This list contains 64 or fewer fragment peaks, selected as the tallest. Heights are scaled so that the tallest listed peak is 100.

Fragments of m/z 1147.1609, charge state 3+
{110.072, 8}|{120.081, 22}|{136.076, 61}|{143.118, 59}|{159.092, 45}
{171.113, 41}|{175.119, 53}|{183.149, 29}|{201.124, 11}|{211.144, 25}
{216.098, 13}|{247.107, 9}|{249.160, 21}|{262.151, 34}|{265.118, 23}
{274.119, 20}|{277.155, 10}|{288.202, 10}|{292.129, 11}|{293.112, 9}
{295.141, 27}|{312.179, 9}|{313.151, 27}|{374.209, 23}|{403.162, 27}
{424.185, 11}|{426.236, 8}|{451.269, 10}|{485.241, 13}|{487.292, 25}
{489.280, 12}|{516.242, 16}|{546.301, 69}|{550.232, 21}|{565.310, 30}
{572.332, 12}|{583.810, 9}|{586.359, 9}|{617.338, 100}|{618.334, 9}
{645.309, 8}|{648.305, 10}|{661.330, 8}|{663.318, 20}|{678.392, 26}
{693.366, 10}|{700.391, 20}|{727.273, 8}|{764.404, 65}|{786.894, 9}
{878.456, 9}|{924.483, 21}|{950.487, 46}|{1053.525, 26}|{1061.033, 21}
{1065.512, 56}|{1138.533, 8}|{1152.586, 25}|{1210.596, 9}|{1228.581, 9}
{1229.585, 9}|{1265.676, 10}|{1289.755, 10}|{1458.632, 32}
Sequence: ISWEFPESSSSEEEENLDDYDWFAGNISR via the M+1 peak
Estimated probability: 0.90
Molecular formula: C151H208N36O57; Intensity explained: 51%; Bonds covered: 13 of 28; Species: Homo sapiens
Peak labels:
| m/z | ion |
|---|---|
| 175.119 | y1 +R |
| 262.151 | y2 +S |
| 489.280 | y4 +NI |
| 546.301 | y5 +G |
| 617.338 | y6 +A |
| 764.404 | y7 +F |
| 950.487 | y8 +W |
| 1065.512 | y9 +D |
| 1228.581 | y10 +Y |
| 1458.632 | y12 +DD |
| 201.124 | b2 +IS |
| 516.242 | b4 +WE |
| 663.318 | b5 +F |
| 645.309 | b5-H2O |
| 274.119 | int SW |
| 403.162 | int SWE |
| 550.232 | int SWEF |
| 120.081 | imm F |
| 136.076 | imm Y |
| 159.092 | imm W |
| 1229.585 | y10 13C |

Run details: The sample derives from Homo sapiens. Protease for the digest: trypsin. How were the ions fragmented? By HCD.